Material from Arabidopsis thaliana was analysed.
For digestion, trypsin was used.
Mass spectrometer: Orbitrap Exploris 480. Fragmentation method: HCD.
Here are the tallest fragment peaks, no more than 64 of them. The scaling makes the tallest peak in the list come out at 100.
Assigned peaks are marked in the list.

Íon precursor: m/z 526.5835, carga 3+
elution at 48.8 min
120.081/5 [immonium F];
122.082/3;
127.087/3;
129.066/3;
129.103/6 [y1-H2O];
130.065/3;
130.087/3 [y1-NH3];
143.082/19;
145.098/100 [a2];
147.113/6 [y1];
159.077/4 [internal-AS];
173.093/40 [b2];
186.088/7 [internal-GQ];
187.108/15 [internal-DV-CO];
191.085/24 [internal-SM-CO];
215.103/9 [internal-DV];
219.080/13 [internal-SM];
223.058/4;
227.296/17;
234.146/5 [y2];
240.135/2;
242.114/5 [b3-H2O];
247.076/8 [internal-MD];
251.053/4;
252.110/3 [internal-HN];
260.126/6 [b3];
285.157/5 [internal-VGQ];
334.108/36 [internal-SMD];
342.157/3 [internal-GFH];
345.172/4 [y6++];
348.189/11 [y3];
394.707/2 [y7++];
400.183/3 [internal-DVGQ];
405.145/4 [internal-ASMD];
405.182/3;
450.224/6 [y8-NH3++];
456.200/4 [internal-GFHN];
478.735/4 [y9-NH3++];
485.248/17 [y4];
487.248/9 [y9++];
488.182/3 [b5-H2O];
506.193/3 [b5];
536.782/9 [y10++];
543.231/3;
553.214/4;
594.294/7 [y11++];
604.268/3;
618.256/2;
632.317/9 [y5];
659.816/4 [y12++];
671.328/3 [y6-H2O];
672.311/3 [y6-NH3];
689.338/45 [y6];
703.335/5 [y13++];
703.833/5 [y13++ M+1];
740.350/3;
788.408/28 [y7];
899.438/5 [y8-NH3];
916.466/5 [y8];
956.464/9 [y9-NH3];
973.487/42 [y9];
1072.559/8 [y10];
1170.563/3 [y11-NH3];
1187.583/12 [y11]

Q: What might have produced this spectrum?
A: TASMDVGQVGFHNSK (prob. 99%)

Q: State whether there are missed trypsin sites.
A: No missed sites.

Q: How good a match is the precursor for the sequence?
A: Error -1.1 ppm vs. calculated m/z 526.5841.